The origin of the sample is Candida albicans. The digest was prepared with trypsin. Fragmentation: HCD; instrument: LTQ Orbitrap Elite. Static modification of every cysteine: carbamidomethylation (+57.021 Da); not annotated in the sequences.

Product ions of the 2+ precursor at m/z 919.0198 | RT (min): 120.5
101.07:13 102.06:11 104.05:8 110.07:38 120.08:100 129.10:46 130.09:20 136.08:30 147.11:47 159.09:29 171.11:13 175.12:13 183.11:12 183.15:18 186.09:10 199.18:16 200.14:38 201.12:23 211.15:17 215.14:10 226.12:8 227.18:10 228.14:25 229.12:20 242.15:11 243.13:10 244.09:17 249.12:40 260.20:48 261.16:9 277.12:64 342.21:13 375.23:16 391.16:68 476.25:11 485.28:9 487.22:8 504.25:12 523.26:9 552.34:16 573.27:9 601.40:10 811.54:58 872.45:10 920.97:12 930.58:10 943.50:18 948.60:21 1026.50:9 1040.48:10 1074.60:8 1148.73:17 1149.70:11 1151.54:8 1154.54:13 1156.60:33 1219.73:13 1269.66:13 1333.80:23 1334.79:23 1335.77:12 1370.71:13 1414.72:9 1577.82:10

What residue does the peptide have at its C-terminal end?
K (lysine).

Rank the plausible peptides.
1. FENINASIHPILLDLK - 99%

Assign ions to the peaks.
y1	147.11
y2	260.20
y3	375.23
y5	601.40
y7	811.54
y8	948.60
y10	1148.73
y11	1219.73
y12	1333.80
b2	277.12
b3	391.16
b4	504.25
b9	1026.50
b14	1577.82
y1-H2O	129.10
y1-NH3	130.09
y8-H2O	930.58
b4-NH3	487.22
a2	249.12
a4	476.25
internal-SI-H2O	183.11
internal-PI-CO	183.15
internal-NA	186.09
internal-IL-CO	199.18
internal-NI-CO	200.14
internal-SI	201.12
internal-PI	211.15
internal-IL	227.18
internal-NI	228.14
internal-LD	229.12
internal-EN	244.09
internal-LLD	342.21
internal-PILLD	552.34
immonium E	102.06
immonium H	110.07
immonium F	120.08

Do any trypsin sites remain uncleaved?
Zero.

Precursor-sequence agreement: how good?
Using the theoretical m/z of 919.0145, one obtains an error of +5.7 ppm.

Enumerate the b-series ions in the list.
b2, b3, b4, b9 and b14.

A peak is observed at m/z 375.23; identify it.
m/z 375.23: y3, the last 3 residues (DLK), charge 1+.